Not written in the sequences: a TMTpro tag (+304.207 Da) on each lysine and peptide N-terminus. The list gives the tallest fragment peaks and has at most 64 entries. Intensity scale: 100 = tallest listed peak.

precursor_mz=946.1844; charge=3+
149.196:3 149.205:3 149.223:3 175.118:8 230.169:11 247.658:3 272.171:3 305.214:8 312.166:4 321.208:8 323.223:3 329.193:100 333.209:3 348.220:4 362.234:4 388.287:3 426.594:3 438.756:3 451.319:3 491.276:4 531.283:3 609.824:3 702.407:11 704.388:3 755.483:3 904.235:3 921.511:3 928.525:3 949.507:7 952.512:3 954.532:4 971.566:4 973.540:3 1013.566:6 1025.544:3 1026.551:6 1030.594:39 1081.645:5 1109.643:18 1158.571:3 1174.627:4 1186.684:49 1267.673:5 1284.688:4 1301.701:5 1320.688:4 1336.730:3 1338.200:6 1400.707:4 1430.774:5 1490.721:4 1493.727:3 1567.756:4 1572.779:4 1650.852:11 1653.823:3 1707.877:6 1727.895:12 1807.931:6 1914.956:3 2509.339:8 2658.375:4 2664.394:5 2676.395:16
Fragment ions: 175.118 [y1+ +R], 272.171 [y2+ +P], 329.193 [y3+ +G], 1030.594 [y7+], 1186.684 [y9+ +GV], 1301.701 [y10+ +D], 1727.895 [y16+], 362.234 [b1+ +G], 491.276 [b2+ +E], 1109.643 [b5+ +KGE], 1336.730 [b8+ +P(+15.99)GG], 704.388 [b9++ +A], 1650.852 [b12+ +GAD], 1707.877 [b13+ +G], 312.166 [y3-NH3+], 1013.566 [y7-NH3+], 1284.688 [y10-NH3+], 1081.645 [a5+], 702.407 [internal PGKD], 305.214 [intact tag]
Proposed peptide: GEKGEP(+15.99)GGAGADGVPGKDGPR (medium)

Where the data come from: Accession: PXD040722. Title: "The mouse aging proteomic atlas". Derived from Mus musculus. Sample conditions: strain: C57BL/6J; genotype: wild type; mixed in run: ages 6, 15, 24 and 30 months. Digestion was done with trypsin. Source instrument: Orbitrap Fusion Lumos.